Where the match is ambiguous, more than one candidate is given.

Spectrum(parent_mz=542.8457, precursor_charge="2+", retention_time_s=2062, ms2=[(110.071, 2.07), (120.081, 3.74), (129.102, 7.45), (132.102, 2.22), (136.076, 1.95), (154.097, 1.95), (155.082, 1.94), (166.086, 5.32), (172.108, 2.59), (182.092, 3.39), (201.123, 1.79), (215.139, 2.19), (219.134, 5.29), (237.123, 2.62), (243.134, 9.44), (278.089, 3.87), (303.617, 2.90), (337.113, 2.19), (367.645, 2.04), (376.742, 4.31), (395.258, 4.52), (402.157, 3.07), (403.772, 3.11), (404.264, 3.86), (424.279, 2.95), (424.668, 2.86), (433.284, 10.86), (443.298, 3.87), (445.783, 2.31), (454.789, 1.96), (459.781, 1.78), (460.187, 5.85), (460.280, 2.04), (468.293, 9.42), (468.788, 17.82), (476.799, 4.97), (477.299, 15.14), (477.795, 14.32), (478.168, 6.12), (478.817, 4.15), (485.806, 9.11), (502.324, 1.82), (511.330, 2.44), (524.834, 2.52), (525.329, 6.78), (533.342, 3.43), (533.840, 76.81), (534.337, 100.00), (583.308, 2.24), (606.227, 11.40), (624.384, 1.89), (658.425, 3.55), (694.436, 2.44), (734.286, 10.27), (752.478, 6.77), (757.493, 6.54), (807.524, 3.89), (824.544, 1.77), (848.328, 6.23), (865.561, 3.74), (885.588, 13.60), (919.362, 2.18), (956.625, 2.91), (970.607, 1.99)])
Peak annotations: 132.10 (y1 +L), 502.32 (y4 +KLE), 658.43 (y5 +R), 757.49 (y6 +V), 885.59 (y7 +K), 443.30 (y7++), 956.63 (y8 +A), 478.82 (y8++), 824.54 (b7), 477.30 (b8++ +E), 243.13 (y2-H2O), 182.09 (b2-H2O), 694.44 (b6-NH3), 807.52 (b7-NH3), 403.77 (b7-H2O++), 404.26 (b7-NH3++), 468.29 (b8-H2O++), 468.79 (b8-NH3++), 172.11 (a2), 533.84 (prec-H2O++), 534.34 (prec-NH3++)
ID: QAKVRKLEL
Certainty: 99%
Modified residues: none
Monoisotopic mass: 1083.6764 Da
Precursor mass error: +0.4 ppm
From protein: Nucleoprotein TPR (TPR, P12270)
Position in protein: 1294-1302
Neutral mass: 1083.677 Da
Residues the ladder does not order: K6-L7

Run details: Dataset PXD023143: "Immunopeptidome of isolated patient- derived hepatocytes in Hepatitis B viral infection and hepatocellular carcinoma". Taxon: Homo sapiens. The sample: extract: HLA-I bound peptides (immunoprecipitation). The experiment did not involve protease digestion of the sample. Instrument = Orbitrap Fusion Lumos; fragmentation = HCD.